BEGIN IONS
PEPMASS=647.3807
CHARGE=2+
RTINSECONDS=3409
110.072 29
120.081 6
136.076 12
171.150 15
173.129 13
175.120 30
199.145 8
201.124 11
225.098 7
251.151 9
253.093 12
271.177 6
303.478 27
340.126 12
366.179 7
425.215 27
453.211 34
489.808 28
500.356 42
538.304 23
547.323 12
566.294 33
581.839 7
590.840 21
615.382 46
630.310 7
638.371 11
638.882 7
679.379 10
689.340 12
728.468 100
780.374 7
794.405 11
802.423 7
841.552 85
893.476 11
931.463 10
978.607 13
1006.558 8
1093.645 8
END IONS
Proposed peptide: LSDHLIDVLLR [almost certain]
Modifications: none
Formula: C58H100N16O17
Monoisotopic mass: 1292.7452 Da
Error: +1.2 ppm
Intensity explained: 82%
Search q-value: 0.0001
Source protein: RE34768p (Alg-2, Q8SYT2)
Observed mass: 1292.747 Da
Order taken from the database: none
Peaks accounted for: 110.072 immonium H, 173.129 a2, 175.120 y1, 201.124 b2, 225.098 internal-DH-CO, 251.151 internal-HL, 253.093 internal-DH, 271.177 y2-NH3, 340.126 internal-SDH, 366.179 internal-DHL, 425.215 a4, 453.211 b4, 489.808 y8 2+, 500.356 y4, 547.323 y9 2+, 566.294 b5, 581.839 y10-H2O 2+, 590.840 y10 2+, 615.382 y5, 638.371 precursor-H2O 2+, 679.379 b6, 728.468 y6, 794.405 b7, 841.552 y7, 893.476 b8, 978.607 y8, 1006.558 b9, 1093.645 y9

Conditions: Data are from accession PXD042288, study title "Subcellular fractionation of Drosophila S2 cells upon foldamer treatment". Sample source (organism): Drosophila melanogaster. Sample conditions: material: cultured cells; medium: Schneider's Drosophila medium; time: 48 h. The digest was prepared with trypsin. The instrument in this experiment was Q Exactive HF; ions were fragmented by HCD.